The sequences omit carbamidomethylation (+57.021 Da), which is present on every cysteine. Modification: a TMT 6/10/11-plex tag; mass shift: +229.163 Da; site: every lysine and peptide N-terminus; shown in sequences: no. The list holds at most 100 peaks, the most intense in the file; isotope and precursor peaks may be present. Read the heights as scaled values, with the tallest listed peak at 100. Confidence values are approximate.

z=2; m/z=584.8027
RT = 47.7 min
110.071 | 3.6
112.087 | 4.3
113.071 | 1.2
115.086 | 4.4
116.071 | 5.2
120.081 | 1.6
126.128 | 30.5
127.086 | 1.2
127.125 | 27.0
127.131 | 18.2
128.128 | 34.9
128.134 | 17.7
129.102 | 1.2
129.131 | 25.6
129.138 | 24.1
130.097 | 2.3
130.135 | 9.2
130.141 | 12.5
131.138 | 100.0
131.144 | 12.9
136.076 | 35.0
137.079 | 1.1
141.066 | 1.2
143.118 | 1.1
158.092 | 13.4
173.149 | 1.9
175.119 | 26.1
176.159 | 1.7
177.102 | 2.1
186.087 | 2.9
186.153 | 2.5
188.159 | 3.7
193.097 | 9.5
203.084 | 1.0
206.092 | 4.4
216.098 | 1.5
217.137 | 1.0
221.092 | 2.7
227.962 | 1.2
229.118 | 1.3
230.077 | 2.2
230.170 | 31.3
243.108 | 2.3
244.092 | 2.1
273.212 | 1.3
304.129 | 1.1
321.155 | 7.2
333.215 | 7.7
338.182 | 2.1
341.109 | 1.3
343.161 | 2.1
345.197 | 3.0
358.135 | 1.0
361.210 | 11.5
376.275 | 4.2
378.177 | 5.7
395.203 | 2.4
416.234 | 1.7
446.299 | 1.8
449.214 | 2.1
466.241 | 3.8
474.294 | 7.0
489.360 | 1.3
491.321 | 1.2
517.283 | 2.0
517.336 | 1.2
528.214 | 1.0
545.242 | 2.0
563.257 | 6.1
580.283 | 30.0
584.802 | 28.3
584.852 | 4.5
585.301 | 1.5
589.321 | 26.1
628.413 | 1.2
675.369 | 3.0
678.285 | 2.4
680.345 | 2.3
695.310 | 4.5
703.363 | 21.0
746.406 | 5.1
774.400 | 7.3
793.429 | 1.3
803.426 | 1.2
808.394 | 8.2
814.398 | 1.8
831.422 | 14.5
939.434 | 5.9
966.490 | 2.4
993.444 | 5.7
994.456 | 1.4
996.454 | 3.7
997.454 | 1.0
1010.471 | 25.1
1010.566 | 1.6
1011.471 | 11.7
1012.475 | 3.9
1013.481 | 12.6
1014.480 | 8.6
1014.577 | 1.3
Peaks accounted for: [(112.087, "immonium R-NH3"), (126.128, "tag reporter"), (127.125, "tag reporter"), (127.131, "tag reporter"), (128.128, "tag reporter"), (128.134, "tag reporter"), (129.131, "tag reporter"), (129.138, "tag reporter"), (130.135, "tag reporter"), (130.141, "tag reporter"), (131.138, "tag reporter"), (131.144, "tag reporter"), (136.076, "immonium Y"), (137.079, "immonium Y 13C"), (158.092, "y1-NH3"), (175.119, "y1"), (186.087, "internal NA"), (193.097, "internal GY-CO"), (221.092, "internal GY"), (229.118, "internal LD"), (230.077, "internal DN"), (230.170, "tag ion"), (243.108, "internal NAG"), (321.155, "y2-NH3"), (333.215, "a1"), (338.182, "y2"), (343.161, "internal LDN"), (358.135, "internal DNAG"), (361.210, "b1"), (378.177, "y3-NH3"), (395.203, "y3"), (446.299, "a2"), (449.214, "y4-NH3"), (466.241, "y4"), (474.294, "b2"), (563.257, "y5-NH3"), (580.283, "y5"), (584.802, "prec^2+"), (585.301, "prec^2+ 13C"), (589.321, "b3"), (675.369, "a4"), (678.285, "y6-NH3"), (695.310, "y6"), (703.363, "b4"), (746.406, "a5"), (774.400, "b5"), (803.426, "a6"), (808.394, "y7"), (814.398, "b6-NH3"), (831.422, "b6")]
Call: MLDNAGYR (confidence 99%)
Modified residues: only the fixed ones; Intensity explained: 80%; Backbone bonds with an ion: 7 of 7; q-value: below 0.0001; Order taken from the database: none

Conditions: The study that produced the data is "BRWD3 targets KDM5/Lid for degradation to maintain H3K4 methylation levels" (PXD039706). Organism of origin: Drosophila melanogaster. Conditions of this sample: material: embryos; time: 18-24 h after egg laying; extract: anti-HA immunoprecipitation; mixed conditions: BRWD3-HA IP and Oregon-R control IP, 3 replicates each. The peptides result from digestion with trypsin. Spectra from Orbitrap Fusion, fragmentation method HCD.